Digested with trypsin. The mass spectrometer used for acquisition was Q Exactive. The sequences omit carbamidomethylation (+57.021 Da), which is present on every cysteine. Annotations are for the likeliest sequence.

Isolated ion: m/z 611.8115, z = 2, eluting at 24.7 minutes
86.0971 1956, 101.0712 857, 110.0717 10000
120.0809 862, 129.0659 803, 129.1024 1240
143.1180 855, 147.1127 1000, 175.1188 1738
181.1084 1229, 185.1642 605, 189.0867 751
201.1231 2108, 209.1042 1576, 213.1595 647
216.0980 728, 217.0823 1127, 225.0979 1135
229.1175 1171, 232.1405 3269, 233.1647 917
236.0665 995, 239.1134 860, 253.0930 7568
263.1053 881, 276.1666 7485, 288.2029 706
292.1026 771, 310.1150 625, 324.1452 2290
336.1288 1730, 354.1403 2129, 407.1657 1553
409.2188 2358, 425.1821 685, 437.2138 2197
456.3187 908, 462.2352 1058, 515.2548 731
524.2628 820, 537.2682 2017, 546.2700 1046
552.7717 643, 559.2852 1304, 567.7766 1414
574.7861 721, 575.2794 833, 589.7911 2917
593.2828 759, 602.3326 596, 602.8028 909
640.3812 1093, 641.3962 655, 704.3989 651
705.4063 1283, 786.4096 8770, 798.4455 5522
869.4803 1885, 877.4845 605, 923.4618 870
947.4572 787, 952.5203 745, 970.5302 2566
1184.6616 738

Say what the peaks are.
175.1188: y(1) | 232.1405: y(2) | 798.4455: y(8) | 869.4803: y(9) | 970.5302: y(10) | 253.0930: b(2) | 354.1403: b(3) | 425.1821: b(4) | 952.5203: y(10)-H2O | 336.1288: b(3)-H2O | 407.1657: b(4)-H2O | 225.0979: a(2) | 602.8028: precursor-H2O++ | 86.0971: imm(L/I) | 110.0717: imm(H)

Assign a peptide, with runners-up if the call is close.
DHTAPVALADGR [90%]; alternatively DIAHPLNADTR [5%]
Different peptides fit this precursor.

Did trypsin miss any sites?
No missed sites.

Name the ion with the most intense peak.
Assignment for m/z 110.0717: imm(H), i.e. the immonium ion of histidine.

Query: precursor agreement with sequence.
The m/z should be 611.8124 in theory, so the error is -1.4 ppm.

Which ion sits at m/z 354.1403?
Peak m/z 354.1403 -> b(3): the first 3 residues (DHT), charge 1+.